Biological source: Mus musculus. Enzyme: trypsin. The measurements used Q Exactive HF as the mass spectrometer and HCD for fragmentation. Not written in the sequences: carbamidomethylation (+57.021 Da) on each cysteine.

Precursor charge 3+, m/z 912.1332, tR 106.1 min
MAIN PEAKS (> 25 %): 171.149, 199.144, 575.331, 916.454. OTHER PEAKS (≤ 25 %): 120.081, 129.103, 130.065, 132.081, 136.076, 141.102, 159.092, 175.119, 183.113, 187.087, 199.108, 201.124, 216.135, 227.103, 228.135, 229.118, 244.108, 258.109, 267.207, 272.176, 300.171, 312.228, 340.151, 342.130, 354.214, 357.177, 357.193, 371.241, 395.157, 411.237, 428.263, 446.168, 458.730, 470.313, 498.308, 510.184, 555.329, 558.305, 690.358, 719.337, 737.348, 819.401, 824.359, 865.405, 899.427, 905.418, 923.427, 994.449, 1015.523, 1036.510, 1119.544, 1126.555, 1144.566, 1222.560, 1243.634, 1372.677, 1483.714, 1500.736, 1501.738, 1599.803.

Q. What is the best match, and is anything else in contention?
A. VVLWGSDYSKVQEVEVPEDFGPVR - 99%

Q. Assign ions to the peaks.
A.
120.081	Imm-F
136.076	Imm-Y
159.092	Imm-W
171.149	a2
175.119	y1
199.108	internal-PE-CO
199.144	b2
201.124	internal-EV-CO
216.135	internal-SK
227.103	internal-PE
228.135	internal-VQ
229.118	internal-EV
244.108	internal-WG
258.109	internal-QE
272.176	internal-LW-CO
300.171	internal-LW
312.228	b3
342.130	internal-PED
354.214	y3-NH3
357.177	internal-VQE
357.193	internal-LWG
371.241	y3
411.237	y4-NH3
428.263	y4
446.168	internal-WGSD
458.730	y8++
470.313	a4
498.308	b4
555.329	b5
558.305	y5-NH3
575.331	y5
690.358	y6
819.401	y7
899.427	y8-NH3
916.454	y8
1015.523	y9
1126.555	y10-H2O
1144.566	y10
1243.634	y11
1372.677	y12
1483.714	y13-NH3
1500.736	y13
1501.738	y13 M+1
1599.803	y14

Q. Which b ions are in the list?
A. b2, b3, b4 and b5.

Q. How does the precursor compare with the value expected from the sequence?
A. A theoretical m/z of 912.1289 puts the error at +4.7 ppm.

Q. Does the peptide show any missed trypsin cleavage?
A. The number of missed sites is 1: after K10.

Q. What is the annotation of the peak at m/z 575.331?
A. Peak m/z 575.331 -> y5: the last 5 residues (FGPVR), charge 1+.